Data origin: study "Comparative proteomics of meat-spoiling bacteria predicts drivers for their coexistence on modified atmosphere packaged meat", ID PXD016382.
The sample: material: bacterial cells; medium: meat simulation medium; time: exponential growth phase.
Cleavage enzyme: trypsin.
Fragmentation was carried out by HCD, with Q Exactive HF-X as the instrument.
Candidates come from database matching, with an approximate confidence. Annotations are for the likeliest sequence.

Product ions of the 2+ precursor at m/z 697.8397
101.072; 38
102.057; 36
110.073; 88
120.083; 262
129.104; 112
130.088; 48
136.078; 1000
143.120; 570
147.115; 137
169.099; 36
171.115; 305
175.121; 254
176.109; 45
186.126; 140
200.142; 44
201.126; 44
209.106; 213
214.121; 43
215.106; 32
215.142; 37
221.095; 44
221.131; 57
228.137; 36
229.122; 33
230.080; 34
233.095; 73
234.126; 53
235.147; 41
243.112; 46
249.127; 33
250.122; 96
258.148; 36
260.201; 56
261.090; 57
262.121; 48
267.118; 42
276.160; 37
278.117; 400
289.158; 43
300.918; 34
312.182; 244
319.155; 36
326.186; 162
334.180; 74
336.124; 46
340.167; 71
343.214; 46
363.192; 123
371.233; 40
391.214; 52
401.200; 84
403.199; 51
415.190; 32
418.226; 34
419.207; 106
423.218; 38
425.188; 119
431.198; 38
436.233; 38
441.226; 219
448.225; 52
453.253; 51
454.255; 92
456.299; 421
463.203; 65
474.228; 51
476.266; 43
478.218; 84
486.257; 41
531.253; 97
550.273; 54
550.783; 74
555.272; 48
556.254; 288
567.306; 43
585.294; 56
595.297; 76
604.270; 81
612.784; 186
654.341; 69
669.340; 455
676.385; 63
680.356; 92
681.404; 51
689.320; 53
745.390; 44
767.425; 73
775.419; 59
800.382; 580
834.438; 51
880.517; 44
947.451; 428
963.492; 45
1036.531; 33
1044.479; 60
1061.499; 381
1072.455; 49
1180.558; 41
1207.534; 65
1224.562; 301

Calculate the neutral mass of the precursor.
(m/z − 1.00728) × 2 = 1393.665 Da.

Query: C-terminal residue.
R, arginine.

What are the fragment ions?
y1 at 175.121, y2 at 312.182, y3 at 441.226, y4 at 556.254, y5 at 669.340, y6 at 800.382, y7 at 947.451, y7++ at 474.228, y8 at 1061.499, y8++ at 531.253, y9 at 1224.562, y9++ at 612.784, b2 at 171.115, b3 at 334.180, b4 at 448.225, b5 at 595.297, y3-H2O at 423.218, y8-NH3 at 1044.479, y9-NH3 at 1207.534, y9-NH3++ at 604.270, b4-NH3 at 431.198, a2 at 143.120, precursor-NH3++ at 689.320, internal-LD-CO at 201.126, internal-LD at 229.122, internal-NF-CO at 234.126, internal-YN-CO at 250.122, internal-NF at 262.121, internal-YN at 278.117, internal-YNF at 425.188, E immonium at 102.057, H immonium at 110.073, F immonium at 120.083, Y immonium at 136.078

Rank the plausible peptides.
AVYNFMLDEHR [almost certain, 99%]

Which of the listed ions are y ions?
y1, y2, y3, y4, y5, y6, y7, y8 and y9.